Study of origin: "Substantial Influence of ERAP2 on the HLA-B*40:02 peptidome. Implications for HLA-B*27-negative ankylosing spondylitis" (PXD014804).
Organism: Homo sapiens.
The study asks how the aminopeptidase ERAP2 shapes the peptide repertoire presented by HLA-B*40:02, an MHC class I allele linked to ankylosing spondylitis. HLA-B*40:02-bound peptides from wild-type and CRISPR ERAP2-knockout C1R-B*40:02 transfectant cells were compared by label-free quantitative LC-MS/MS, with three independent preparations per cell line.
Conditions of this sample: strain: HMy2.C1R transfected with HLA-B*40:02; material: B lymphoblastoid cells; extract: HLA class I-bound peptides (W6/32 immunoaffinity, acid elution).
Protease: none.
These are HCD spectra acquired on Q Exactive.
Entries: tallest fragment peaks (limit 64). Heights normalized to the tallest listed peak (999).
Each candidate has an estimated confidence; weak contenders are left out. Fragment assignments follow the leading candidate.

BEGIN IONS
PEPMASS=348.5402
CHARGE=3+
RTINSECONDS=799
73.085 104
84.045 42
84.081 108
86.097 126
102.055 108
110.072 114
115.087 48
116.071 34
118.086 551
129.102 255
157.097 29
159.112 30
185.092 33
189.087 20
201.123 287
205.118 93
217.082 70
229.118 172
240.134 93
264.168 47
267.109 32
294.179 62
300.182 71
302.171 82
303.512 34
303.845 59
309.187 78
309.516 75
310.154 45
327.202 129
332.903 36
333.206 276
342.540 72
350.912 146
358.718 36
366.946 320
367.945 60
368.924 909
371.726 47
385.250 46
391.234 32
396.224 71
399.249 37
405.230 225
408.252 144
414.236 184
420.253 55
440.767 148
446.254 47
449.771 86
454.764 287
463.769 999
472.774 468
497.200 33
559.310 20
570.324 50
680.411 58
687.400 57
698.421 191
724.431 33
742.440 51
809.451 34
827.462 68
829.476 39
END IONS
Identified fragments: 118.086 (y1 +V), 205.118 (y2 +S), 302.171 (y3 +P), 559.310 (y5 +KE), 687.400 (y6 +K), 408.252 (y7(2+) +K), 472.774 (y8(2+) +E), 229.118 (b2 +VE), 742.440 (b6), 371.726 (b6(2+)), 420.253 (b7(2+) +P), 463.769 (b8(2+) +S), 399.249 (y7-H2O(2+)), 724.431 (b6-H2O), 454.764 (b8-H2O(2+)), 201.123 (a2), 342.540 (precursor-H2O(3+)), 157.097 (internal PS-CO), 185.092 (internal PS), 84.045 (imm. E-H2O), 84.081 (imm. K-NH3), 102.055 (imm. E)
Sequence: VEKKKEPSV
Reliability: 99%
Other possibilities: none in contention
Elemental formula: C46H82N12O15
Theoretical neutral mass: 1042.6023 Da
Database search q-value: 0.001
Protein's organism: Homo sapiens
Measured neutral mass: 1042.599 Da
Stretches of unproven order: K5-E6